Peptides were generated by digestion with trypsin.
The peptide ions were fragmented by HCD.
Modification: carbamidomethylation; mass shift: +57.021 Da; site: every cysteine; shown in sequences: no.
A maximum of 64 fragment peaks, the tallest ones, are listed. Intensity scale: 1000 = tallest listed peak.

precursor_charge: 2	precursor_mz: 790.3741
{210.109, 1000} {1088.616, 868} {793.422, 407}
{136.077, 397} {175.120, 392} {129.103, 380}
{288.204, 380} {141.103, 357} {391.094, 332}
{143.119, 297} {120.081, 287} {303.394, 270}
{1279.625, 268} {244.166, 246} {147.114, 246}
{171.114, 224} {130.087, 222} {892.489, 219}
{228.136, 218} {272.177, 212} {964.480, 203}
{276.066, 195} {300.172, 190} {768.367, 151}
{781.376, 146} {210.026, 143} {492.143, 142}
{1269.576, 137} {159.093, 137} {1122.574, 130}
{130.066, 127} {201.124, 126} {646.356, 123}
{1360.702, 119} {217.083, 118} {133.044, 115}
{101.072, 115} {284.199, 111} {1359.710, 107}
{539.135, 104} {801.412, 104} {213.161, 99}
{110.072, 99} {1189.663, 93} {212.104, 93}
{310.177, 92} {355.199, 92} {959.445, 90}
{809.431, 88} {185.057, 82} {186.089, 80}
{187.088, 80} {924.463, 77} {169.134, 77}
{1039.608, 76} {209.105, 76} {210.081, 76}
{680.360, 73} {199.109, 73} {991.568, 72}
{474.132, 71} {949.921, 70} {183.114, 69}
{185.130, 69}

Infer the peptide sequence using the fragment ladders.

The neutral mass calculated from the precursor m/z 790.3741 and charge 2+ is 1578.734 Da.

y ladder as read from the C-terminus, with water plus a proton (19.018) as the base:
y1 175.120: +156.102 = R
y2 288.204: +113.084 = L/I
y 646.356: +358.152 = residues not identified by this step
y 793.422: +147.066 = F
y 892.489: +99.067 = V
y 991.568: +99.079 = V
y 1088.616: +97.048 = P
y 1189.663: +101.047 = T
Difference between MH+ and the last y ion: 390.08 = residues not identified by this step

b ladder from the N-terminus, baseline proton = 1.007:
b2 276.066: +275.059 = a gap consistent with C(+57.02) + D
b3 391.094: +115.028 = D
b4 492.143: +101.049 = T

Together the steps give (275.059 Da)DTPVVF(358.152 Da)LR, with each open stretch written as its mass. L = Leu or Ile.

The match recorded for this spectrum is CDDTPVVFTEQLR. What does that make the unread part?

C[+57.0215]D accounts for the 275.059 gap (calc. 275.058).
TEQ accounts for the 358.152 gap (calc. 358.149).
The whole peptide comes to 1578.735 Da, against 1578.734 measured.

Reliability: 90%
Peak annotations: 101.072 imm(Q); 120.081 imm(F); 133.044 a1; 175.120 y1; 276.066 b2; 288.204 y2; 391.094 b3; 474.132 b4-H2O; 492.143 b4; 646.356 y5; 781.376 p-H2O(2+); 793.422 y6; 892.489 y7; 991.568 y8; 1088.616 y9; 1189.663 y10